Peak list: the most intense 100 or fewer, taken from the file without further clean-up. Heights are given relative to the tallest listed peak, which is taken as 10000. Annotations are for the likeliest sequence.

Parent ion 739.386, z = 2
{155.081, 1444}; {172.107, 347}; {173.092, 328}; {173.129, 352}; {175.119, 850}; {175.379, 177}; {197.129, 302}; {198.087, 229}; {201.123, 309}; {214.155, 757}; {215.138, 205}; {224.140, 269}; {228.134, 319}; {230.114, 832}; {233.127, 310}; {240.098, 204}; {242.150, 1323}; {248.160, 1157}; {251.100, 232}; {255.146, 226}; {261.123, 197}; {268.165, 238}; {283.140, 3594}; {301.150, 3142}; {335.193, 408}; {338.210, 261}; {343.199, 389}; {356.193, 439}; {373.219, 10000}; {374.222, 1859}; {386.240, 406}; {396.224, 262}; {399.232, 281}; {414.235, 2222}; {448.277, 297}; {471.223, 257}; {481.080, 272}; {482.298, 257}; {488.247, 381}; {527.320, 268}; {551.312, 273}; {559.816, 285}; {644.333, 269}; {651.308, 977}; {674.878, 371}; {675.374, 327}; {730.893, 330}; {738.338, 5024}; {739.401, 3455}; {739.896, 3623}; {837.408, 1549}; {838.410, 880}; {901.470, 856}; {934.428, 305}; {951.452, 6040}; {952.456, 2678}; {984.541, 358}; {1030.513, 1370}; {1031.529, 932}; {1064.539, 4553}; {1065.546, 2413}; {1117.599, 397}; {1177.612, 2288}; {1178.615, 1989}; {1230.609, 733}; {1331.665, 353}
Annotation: 175.12 -> y1, 373.22 -> y3, 488.25 -> y4, 651.31 -> y5, 837.41 -> y7, 951.45 -> y8, 1064.54 -> y9, 1177.61 -> y10, 173.09 -> b2, 301.15 -> b3, 414.24 -> b4, 527.32 -> b5, 356.19 -> y3-NH3, 471.22 -> y4-NH3, 934.43 -> y8-NH3, 644.33 -> y11-H2O++, 155.08 -> b2-H2O, 283.14 -> b3-H2O, 396.22 -> b4-H2O, 386.24 -> a4, 214.16 -> int(QL-CO), 228.13 -> int(LN), 230.11 -> int(TQ), 242.15 -> int(QL), 251.10 -> int(SY), 343.20 -> int(TQL), 374.22 -> y3 isotope, 838.41 -> y7 isotope, 952.46 -> y8 isotope, 1065.55 -> y9 isotope, 1178.62 -> y10 isotope
Likeliest peptide: ATQLLNVSYDPTR
Confidence: 99%
Modified residues: none | Theoretical neutral mass: 1476.7573 Da | Share of listed intensity explained: 68% | From protein: Sulfate-binding protein (sbp, Q9I6K7) | Residues: 23-35 | Species: Pseudomonas aeruginosa | Measured neutral mass: 1476.757 Da | Termini: one end was not made by the enzyme | Order taken from the database: A1-T2, V7-S8, P11-T12

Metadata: Species sampled: Pseudomonas aeruginosa PAO1. Conditions of this sample: material: cells; medium: M9 minimal medium; time: 16 h (mid-log phase). The protease used was trypsin. MS used: Q Exactive.